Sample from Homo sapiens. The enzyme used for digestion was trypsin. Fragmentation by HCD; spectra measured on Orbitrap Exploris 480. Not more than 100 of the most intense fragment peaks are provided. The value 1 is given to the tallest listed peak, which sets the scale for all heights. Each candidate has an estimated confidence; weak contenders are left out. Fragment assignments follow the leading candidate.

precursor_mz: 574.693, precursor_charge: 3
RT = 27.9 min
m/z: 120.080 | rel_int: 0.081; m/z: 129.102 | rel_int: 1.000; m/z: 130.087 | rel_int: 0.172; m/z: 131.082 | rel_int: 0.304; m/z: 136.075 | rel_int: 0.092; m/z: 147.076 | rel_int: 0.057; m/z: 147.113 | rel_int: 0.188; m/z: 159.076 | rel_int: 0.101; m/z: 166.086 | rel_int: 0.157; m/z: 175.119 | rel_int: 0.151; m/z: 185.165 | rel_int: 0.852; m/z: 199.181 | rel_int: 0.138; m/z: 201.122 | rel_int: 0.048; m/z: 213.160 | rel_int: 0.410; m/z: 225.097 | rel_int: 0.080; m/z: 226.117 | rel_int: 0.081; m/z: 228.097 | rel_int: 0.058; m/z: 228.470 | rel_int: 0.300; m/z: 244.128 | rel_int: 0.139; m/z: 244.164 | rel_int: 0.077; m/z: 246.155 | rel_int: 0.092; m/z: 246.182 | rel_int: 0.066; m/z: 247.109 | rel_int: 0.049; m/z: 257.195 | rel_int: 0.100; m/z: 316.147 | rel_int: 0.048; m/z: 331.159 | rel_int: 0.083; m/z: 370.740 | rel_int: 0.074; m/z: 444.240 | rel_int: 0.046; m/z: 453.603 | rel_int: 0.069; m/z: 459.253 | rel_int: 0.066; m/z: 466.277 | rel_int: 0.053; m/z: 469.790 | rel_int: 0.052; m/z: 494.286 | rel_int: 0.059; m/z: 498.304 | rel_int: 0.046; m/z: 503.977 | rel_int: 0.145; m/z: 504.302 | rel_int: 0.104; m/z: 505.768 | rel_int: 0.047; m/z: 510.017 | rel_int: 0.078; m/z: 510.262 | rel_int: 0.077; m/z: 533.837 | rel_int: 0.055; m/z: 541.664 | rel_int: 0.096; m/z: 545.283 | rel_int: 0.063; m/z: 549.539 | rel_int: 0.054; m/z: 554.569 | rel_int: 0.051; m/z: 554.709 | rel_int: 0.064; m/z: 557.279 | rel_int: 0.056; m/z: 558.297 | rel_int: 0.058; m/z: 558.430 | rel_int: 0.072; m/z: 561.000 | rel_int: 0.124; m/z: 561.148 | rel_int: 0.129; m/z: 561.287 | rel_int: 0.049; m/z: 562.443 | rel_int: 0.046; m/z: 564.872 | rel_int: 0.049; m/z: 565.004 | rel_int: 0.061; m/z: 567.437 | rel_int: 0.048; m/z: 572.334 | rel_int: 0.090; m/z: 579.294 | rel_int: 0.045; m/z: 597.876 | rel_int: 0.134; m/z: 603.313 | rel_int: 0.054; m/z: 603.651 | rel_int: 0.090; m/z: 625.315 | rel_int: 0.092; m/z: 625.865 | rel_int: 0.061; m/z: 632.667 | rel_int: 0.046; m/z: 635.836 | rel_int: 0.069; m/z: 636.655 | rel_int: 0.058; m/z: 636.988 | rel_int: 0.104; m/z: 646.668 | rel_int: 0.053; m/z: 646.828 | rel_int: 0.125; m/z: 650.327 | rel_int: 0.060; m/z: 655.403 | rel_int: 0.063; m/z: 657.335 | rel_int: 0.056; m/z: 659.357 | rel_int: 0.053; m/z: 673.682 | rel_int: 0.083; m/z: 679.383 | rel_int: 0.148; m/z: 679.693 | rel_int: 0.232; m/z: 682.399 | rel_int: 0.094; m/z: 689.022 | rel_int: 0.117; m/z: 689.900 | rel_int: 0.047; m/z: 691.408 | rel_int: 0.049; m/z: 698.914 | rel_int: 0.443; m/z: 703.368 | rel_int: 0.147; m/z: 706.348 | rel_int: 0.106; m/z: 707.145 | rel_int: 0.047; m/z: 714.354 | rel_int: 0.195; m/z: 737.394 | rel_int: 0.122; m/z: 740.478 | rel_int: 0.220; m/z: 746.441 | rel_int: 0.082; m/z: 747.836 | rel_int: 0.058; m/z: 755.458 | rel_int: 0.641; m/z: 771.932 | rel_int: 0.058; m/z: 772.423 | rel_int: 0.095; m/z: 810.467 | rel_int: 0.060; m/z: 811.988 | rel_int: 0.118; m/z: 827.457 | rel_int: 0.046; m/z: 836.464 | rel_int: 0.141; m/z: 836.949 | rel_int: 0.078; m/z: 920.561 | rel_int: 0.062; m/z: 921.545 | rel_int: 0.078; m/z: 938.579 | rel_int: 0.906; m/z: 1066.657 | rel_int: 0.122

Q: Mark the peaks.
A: {"y_1-H2O": 129.102, "y_8": 938.579, "a_2": 185.165, "y_13^2": 755.458, "y_12^2": 698.914, "b_2": 213.160, "y_6": 740.478, "y_1": 147.113, "y_1-NH3": 130.087, "int(PTPQRV)": 679.383, "y_10^2": 597.876, "y_9": 1066.657, "y_14^2": 811.988, "y_14^3": 541.664, "b_12^2": 682.399, "int(SDK)": 331.159, "y_13-H2O^2": 746.441, "y_8-NH3": 921.545, "y_6^2": 370.740, "int(SDKK)": 459.253, "y_11^2": 655.403, "y_8-H2O": 920.561, "y_9^2": 533.837, "y_12^3": 466.277, "y_8^2": 469.790, "int(LSD)": 316.147, "y_12-H2O^2": 689.900, "int(LSDK)": 444.240}

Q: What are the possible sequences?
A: VLLSDKKPTPQRVIK
Probability: 0.99